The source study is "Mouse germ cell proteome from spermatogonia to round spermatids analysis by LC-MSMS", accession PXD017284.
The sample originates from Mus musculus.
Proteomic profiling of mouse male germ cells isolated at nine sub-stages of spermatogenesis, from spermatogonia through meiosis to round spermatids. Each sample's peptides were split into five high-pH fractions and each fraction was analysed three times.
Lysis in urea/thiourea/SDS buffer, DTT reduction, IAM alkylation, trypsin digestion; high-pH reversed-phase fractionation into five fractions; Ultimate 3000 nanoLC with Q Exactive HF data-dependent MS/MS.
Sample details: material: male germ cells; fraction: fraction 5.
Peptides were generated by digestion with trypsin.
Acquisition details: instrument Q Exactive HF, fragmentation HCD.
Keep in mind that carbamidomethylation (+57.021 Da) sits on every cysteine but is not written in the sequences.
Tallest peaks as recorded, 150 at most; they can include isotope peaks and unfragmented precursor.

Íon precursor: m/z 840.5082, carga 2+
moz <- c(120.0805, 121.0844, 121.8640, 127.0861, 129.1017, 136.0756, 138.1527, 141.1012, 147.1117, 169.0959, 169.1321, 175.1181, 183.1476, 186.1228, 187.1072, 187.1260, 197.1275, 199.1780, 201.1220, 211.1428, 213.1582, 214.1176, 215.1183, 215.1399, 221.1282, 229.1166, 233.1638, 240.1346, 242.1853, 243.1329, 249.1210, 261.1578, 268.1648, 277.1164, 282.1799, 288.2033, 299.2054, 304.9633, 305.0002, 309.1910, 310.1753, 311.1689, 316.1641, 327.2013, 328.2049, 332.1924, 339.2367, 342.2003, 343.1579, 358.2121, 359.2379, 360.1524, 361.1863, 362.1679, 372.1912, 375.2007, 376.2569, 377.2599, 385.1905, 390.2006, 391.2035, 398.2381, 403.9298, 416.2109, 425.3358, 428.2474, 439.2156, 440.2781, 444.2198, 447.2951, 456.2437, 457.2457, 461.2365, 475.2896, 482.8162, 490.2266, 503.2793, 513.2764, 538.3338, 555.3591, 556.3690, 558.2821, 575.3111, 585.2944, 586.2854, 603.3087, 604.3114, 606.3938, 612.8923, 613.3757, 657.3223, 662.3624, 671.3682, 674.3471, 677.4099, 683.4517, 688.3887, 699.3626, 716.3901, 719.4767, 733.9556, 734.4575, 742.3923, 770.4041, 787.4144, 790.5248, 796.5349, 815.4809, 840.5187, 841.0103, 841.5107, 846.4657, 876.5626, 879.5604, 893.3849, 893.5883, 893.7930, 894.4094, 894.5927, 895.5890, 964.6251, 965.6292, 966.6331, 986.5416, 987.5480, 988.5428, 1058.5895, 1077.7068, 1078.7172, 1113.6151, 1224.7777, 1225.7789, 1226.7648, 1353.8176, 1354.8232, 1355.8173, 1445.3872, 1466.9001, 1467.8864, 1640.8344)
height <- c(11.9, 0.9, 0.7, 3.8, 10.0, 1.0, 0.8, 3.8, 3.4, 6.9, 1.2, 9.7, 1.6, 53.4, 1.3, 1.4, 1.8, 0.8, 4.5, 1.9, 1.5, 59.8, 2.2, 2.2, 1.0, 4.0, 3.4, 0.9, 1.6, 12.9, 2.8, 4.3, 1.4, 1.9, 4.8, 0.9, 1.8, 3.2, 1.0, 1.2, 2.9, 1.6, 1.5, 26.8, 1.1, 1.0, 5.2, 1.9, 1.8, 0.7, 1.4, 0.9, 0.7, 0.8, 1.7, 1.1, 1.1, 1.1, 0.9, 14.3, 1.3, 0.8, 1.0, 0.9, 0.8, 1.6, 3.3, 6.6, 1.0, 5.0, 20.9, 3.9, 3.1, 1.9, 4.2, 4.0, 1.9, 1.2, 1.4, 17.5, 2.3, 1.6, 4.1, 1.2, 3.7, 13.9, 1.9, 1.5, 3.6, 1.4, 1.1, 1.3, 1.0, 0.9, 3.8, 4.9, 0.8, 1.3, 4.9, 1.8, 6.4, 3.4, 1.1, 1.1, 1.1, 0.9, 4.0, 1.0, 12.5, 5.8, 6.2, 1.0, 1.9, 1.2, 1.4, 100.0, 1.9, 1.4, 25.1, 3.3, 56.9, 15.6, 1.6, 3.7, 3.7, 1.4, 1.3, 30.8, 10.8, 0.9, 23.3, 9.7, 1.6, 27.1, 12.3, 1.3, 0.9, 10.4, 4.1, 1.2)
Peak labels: y1 175.1181, y2 288.2033, y3 359.2379, y5 555.3591, y6 683.4517, y7 796.5349, y8 893.5883, y8++ 447.2951, y9 964.6251, y9++ 482.8162, y10 1077.7068, y11 1224.7777, y11++ 612.8923, y12 1353.8176, y12++ 677.4099, y13 1466.9001, y13++ 733.9556, b2 214.1176, b3 327.2013, b4 456.2437, b5 603.3087, b6 716.3901, y5-NH3 538.3338, y8-NH3 876.5626, b3-H2O 309.1910, b3-NH3 310.1753, b4-NH3 439.2156, b5-H2O 585.2944, b5-NH3 586.2854, b6-NH3 699.3626, b7-NH3 770.4041, a2 186.1228, a3 299.2054, a4 428.2474, AP-CO internal 141.1012, AP internal 169.0959, PV-CO internal 169.1321, PL-CO internal 183.1476, PV internal 197.1275, PL internal 211.1428, VI internal 213.1582, IE-CO internal 215.1399, FL-CO internal 233.1638, LK internal 242.1853, IE internal 243.1329, EF-CO internal 249.1210, FL internal 261.1578, PVA internal 268.1648, EF internal 277.1164, LAP internal 282.1799, FLA internal 332.1924, PLK internal 339.2367, VIE internal 342.2003, IEF-H2O internal 372.1912, IEF internal 390.2006, EFLA internal 461.2365, PLKPVA internal 606.3938, immonium F 120.0805, immonium F M+1 121.0844, a2 M+1 187.1260, b2 M+1 215.1183, b3 M+1 328.2049, IEF internal M+1 391.2035, b4 M+1 457.2457, b5 M+1 604.3114, y13++ M+1 734.4575, y8 M+1 894.5927, y8 M+2 895.5890, y9 M+1 965.6292, y9 M+2 966.6331, y10 M+1 1078.7172, y11 M+1 1225.7789, y12 M+1 1354.8232, y12 M+2 1355.8173
First choice: NVIEFLAPLKPVAIR
Confidence in the match: 99%
Alternative assignments: -
Modified residues: none
Monoisotopic mass: 1679.0134 Da
Explained intensity: 83%
Backbone bonds with an ion: 12 of 14
Protein: Probable RNA-binding protein 19 (Rbm19, Q8R3C6)
Position in protein: 308-322
Protein's organism: Mus musculus
Neutral mass: 1679.002 Da
Stretches of unproven order: N1-V2, P11-V12